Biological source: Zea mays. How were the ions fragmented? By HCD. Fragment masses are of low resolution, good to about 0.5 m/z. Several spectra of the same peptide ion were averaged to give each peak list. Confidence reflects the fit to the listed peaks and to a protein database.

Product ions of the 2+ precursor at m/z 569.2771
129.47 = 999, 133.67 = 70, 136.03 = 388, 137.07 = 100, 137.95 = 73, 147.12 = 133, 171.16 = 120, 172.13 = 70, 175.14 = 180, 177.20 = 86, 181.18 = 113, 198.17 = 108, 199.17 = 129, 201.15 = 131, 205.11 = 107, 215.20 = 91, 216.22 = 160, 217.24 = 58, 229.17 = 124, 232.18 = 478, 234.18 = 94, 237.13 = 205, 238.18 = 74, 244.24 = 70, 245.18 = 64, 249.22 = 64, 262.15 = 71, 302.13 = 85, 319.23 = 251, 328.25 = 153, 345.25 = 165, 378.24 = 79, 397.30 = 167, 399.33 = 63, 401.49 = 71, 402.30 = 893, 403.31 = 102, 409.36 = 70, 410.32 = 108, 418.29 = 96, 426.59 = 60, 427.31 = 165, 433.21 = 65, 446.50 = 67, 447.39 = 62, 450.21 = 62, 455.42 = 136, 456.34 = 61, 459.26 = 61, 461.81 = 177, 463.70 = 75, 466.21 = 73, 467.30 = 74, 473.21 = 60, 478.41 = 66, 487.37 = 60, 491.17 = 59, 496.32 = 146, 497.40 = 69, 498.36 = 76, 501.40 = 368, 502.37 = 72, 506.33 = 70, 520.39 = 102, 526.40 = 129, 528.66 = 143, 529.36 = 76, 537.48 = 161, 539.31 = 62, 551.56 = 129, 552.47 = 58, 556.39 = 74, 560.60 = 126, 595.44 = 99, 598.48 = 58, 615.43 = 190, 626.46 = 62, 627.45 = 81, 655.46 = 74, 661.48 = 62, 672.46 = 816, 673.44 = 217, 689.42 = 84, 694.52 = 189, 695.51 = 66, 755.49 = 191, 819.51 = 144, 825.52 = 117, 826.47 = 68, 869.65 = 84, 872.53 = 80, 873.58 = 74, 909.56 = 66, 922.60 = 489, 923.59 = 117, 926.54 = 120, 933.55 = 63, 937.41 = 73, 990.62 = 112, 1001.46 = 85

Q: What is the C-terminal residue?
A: Arginine (R)

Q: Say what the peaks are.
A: 175.14 [y1 +R]; 232.18 [y2 +G]; 345.25 [y3 +I]; 402.30 [y4 +G]; 501.40 [y5 +V]; 615.43 [y6 +N]; 672.46 [y7 +G]; 819.51 [y8 +M(ox)]; 410.32 [y8++]; 933.55 [y9 +N]; 467.30 [y9++]; 990.62 [y10 +G]; 205.11 [b2 +FG]; 319.23 [b3 +N]; 466.21 [b4 +M(ox)]; 215.20 [y2-NH3]; 328.25 [y3-NH3]; 598.48 [y6-NH3]; 655.46 [y7-NH3]; 302.13 [b3-NH3]; 506.33 [b5-NH3]; 177.20 [a2]; 560.60 [p-H2O++]; 403.31 [y4 13C]; 502.37 [y5 13C]; 673.44 [y7 13C]

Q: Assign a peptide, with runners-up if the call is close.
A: FGNM(ox)GNVGIGR (confidence 0.99)

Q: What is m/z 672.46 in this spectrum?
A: m/z 672.46 is assigned as y7, that is, the last 7 residues (GNVGIGR), charge 1+.